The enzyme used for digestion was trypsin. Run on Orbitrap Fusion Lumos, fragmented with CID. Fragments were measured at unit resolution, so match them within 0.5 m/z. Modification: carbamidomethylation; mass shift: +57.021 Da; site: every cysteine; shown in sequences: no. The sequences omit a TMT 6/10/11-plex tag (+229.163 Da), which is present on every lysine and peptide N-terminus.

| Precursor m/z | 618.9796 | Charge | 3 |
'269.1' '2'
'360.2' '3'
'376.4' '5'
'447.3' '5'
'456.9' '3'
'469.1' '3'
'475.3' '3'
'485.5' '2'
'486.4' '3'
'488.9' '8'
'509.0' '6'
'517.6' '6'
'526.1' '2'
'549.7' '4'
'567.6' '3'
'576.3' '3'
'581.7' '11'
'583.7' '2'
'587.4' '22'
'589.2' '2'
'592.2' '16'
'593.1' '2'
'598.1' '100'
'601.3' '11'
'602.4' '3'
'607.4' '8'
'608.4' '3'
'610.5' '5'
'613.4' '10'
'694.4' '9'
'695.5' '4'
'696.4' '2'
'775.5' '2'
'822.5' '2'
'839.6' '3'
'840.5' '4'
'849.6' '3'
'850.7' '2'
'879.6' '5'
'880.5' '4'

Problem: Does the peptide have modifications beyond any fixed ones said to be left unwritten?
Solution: Yes. To be listed: oxidation on M3.

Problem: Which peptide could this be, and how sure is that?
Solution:
1) YLM[+15.9949]GEHGQSCAK - 99%

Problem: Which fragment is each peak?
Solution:
b8 2+ 581.7
prec-H2O 3+ 613.4
y4 694.4
b6 2+ 488.9
y3 607.4
y1 376.4
y2 447.3
y6 879.6
y4 isotope 695.5
y3 isotope 608.4
b5 839.6
y5 822.5